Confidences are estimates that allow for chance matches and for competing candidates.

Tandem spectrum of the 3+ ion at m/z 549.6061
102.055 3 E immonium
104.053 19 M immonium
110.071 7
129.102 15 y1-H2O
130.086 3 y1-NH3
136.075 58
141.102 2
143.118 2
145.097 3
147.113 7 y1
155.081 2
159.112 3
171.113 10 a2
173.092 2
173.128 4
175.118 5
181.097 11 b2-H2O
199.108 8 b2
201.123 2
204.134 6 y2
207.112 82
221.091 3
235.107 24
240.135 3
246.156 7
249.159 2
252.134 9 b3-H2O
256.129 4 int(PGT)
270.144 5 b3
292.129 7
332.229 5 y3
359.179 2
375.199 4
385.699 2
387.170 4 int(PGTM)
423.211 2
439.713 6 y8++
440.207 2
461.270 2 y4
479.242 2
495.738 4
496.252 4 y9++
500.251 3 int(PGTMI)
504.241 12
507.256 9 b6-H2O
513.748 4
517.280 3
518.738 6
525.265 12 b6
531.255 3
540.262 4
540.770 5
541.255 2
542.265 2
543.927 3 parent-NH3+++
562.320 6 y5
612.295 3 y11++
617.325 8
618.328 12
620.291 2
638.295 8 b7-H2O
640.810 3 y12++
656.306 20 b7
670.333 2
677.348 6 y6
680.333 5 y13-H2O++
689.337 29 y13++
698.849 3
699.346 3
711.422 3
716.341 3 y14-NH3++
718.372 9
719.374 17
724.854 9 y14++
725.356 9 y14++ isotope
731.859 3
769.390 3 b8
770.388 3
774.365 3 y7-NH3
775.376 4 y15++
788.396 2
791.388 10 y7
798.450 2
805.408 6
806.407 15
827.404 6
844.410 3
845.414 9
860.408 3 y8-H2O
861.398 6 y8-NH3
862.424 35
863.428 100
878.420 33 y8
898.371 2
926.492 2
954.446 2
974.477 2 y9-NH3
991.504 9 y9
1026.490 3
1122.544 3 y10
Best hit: PTAPGTMISNDTEKGK 0.99
Modifications: none; Error: -1.0 ppm; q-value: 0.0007; Measured neutral mass: 1645.796 Da; Peptide ends: one end was not made by the enzyme; Order not fixed by the main ion series: none

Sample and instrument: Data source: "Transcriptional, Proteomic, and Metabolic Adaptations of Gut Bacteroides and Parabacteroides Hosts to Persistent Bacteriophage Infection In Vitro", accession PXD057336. The study asks how gut Bacteroides and Parabacteroides hosts adapt to persistent phage infection (crAss-like and other phages), allowing phage and host to coexist. Four phage-host pairs were serially co-cultured with phage, or without phage as controls, for 5 days in FAB medium, with 4 biological replicates each. Cell pellets and culture supernatants were collected at mid-log phase on day 5 for proteomics. The proteins underwent trypsin digestion. These are HCD spectra acquired on Orbitrap Exploris 480.